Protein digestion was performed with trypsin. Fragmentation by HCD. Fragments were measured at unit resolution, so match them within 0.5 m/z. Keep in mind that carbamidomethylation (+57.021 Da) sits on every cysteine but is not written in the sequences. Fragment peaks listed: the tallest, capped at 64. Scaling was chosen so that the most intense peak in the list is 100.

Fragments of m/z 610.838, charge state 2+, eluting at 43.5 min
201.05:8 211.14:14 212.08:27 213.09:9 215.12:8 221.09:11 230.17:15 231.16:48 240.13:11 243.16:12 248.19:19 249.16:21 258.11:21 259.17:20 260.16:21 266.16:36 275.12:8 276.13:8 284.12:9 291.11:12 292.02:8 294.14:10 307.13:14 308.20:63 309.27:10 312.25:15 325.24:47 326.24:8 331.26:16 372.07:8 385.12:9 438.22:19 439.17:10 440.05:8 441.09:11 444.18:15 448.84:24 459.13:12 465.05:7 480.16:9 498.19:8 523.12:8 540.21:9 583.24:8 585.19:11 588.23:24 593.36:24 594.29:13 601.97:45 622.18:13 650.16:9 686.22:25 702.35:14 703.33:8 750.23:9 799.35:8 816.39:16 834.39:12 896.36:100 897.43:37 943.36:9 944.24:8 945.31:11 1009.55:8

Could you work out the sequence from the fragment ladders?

Precursor neutral mass is 1219.661 Da (m/z 610.838, charge state 2+).

The y-ion series, read from the C-terminus, with a start of 19.018 (water plus a proton):
y2 275.12: +256.10 = perhaps K/Q + K/Q
y3 438.22: +163.10 = Y
y4 585.19: +146.97 = F
y5 686.22: +101.03 = T
y6 799.35: +113.13 = L/I
y7 896.36: +97.01 = P
y8 1009.55: +113.19 = L/I
From the last y ion to the whole peptide (MH+): 211.12 = possibly N + P

b ions read from the N-terminal end; the starting point is a proton (1.007):
b2 212.08: +211.07 = possibly N + P
b3 325.24: +113.16 = L/I

That gives {211.07}LPLTFY{256.10}; these steps do not settle the rest. L is written for L/I.

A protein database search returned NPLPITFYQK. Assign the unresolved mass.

211.07 = NP (calculated 211.096)
256.10 = QK (calculated 256.154)
Peptide mass: 1219.660 Da (calculated).

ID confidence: near certain, 99%
Peak labels:
ion	m/z
y2 +QK	275.12
y3 +Y	438.22
y4 +F	585.19
y5 +T	686.22
y6 +I	799.35
y7 +P	896.36
y7++	448.84
y8 +L	1009.55
b2 +NP	212.08
b3 +L	325.24
y2-NH3	258.11
b3-H2O	307.13
b3-NH3	308.20
precursor-H2O++	601.97
y7 iso1	897.43